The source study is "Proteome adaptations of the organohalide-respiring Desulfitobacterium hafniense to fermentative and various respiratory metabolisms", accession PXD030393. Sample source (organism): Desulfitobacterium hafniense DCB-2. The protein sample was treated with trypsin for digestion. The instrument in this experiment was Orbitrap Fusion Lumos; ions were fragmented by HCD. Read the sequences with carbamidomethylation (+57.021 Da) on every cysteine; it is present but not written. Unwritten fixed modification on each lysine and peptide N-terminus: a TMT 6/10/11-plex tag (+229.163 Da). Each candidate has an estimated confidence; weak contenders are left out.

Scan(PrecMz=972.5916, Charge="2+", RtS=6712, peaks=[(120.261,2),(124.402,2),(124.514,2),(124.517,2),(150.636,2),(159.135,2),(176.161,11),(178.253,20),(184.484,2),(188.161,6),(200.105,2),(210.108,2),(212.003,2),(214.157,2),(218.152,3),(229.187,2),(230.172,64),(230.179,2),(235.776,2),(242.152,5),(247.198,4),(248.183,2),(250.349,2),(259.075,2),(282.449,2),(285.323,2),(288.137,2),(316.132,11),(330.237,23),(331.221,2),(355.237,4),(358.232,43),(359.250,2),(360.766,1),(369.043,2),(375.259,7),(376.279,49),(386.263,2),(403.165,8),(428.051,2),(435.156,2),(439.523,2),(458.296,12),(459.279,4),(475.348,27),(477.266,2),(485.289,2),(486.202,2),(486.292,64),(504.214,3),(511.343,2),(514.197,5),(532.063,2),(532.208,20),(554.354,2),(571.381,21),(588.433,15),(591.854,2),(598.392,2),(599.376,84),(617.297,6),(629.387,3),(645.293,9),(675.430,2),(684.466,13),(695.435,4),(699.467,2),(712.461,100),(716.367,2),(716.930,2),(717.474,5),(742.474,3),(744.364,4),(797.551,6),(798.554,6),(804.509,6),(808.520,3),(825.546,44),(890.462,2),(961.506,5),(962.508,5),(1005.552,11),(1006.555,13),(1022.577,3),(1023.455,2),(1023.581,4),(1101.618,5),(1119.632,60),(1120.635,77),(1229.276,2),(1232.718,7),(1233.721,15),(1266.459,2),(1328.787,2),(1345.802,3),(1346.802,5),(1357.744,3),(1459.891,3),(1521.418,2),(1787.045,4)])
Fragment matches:
y1: 376.279
y2: 475.348
y3: 588.433
y4: 717.474
y5: 804.509
y6: 1022.577
y7: 1119.632
y8: 1232.718
y9: 1345.802
b1: 358.232
b2: 486.292
b3: 599.376
b4: 712.461
b5: 825.546
y1-NH3: 359.250
y4-H2O: 699.467
y6-NH3: 1005.552
y7-H2O: 1101.618
y9-NH3: 1328.787
b4-NH3: 695.435
b5-NH3: 808.520
a1: 330.237
a2: 458.296
a3: 571.381
a4: 684.466
a5: 797.551
int QL-CO: 214.157
int QL: 242.152
int PW(diox)-CO: 288.137
int PW(diox): 316.132
int QLL: 355.237
int PW(diox)S: 403.165
int W(diox)SE: 435.156
int PW(diox)SE: 532.208
int PW(diox)SEI: 645.293
int PW(diox)SEIV: 744.364
cleaved tag: 230.172
a5 iso1: 798.554
y6-NH3 iso1: 1006.555
y7 iso1: 1120.635
Putative IDs:
* QQLLIPW(diox)SEIVK - 0.90
Modifications: dioxidation on W7
Elemental formula: C85[13C]8H152N18[15N]2O24
Monoisotopic mass: 1943.1497 Da
Error: +9.7 ppm
Share of listed intensity explained: 81%
Bond coverage: 11 of 11
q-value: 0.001
Protein: Uncharacterized protein (Dhaf_0723, B8FW01)
Location: 4-15
Species: Desulfitobacterium hafniense
Stretches of unproven order: none